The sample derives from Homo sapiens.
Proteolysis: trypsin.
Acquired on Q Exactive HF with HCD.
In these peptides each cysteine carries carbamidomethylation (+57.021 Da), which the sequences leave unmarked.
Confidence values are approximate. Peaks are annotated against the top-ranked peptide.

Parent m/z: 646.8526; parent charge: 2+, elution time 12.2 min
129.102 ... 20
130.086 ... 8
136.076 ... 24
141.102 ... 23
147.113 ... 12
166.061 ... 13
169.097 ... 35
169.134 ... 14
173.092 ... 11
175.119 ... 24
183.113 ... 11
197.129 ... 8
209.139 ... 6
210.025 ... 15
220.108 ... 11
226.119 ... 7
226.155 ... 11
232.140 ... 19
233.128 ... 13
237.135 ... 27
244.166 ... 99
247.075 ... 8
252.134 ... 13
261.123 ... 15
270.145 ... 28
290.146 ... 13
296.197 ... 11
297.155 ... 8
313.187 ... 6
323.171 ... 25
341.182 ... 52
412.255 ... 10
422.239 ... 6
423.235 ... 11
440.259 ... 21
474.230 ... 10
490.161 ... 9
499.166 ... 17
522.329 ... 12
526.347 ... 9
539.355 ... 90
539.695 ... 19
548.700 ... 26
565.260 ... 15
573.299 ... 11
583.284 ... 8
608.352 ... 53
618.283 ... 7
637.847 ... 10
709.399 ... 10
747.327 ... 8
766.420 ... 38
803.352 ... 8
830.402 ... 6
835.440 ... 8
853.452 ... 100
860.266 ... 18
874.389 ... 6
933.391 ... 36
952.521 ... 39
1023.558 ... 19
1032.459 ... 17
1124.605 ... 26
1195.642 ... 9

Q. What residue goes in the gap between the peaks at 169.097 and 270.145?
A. The spacing comes out at 101.048. That corresponds to threonine (T), residue mass 101.048.

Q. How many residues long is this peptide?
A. 14 amino acid residues.

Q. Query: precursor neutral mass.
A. Evaluating 2 × (m/z − 1.00728) gives 1291.691 Da.

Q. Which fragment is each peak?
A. 141.102: a2 | 169.097: b2 | 173.092: int. AT | 175.119: y1 | 252.134: b3-H2O | 270.145: b3 | 313.187: a4 | 323.171: b4-H2O | 341.182: b4 | 422.239: b5-H2O | 423.235: y4-NH3 | 608.352: y6 | 637.847: parent-H2O++ | 709.399: y7 | 766.420: y8 | 952.521: y10 | 1023.558: y11 | 1124.605: y12 | 1195.642: y13

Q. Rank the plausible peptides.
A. PATAVSGTPAPPAR
ID confidence: confident, 99%

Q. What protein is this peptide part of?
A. Y-box-binding protein 2 (YBX2, Q9Y2T7), residues 69 to 82.

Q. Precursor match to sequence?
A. With a calculated m/z of 646.8515, the error comes to +1.7 ppm.